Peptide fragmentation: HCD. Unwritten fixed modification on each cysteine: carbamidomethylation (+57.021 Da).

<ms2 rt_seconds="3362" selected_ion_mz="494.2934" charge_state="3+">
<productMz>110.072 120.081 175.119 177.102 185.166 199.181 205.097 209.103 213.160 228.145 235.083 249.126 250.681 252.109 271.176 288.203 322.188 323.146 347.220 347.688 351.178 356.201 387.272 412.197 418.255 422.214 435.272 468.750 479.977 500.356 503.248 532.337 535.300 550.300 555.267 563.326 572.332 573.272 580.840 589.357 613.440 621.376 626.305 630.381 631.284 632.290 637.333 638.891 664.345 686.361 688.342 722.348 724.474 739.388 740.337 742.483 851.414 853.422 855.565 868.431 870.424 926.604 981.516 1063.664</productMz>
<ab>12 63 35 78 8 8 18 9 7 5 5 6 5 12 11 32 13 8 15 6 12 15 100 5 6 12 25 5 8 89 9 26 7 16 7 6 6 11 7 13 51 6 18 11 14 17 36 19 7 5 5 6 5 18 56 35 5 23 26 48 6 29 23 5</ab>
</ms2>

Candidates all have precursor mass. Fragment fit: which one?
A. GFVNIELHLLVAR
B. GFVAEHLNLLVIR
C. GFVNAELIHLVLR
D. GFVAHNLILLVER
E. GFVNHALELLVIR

E fits best.

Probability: 99%
Peak labels: 175.119 is y1, 288.203 is y2, 387.272 is y3, 500.356 is y4, 250.681 is y4 2+, 613.440 is y5, 742.483 is y6, 855.565 is y7, 926.604 is y8, 1063.664 is y9, 532.337 is y9 2+, 589.357 is y10 2+, 638.891 is y11 2+, 205.097 is b2, 555.267 is b5, 626.305 is b6, 739.388 is b7, 868.431 is b8, 981.516 is b9, 271.176 is y2-NH3, 724.474 is y6-H2O, 580.840 is y10-NH3 2+, 630.381 is y11-NH3 2+, 177.102 is a2, 185.166 is int. LV-CO, 209.103 is int. HA, 213.160 is int. LV, 252.109 is int. NH, 322.188 is int. HAL, 323.146 is int. NHA, 351.178 is int. VNH, 422.214 is int. VNHA, 110.072 is imm H, 120.081 is imm F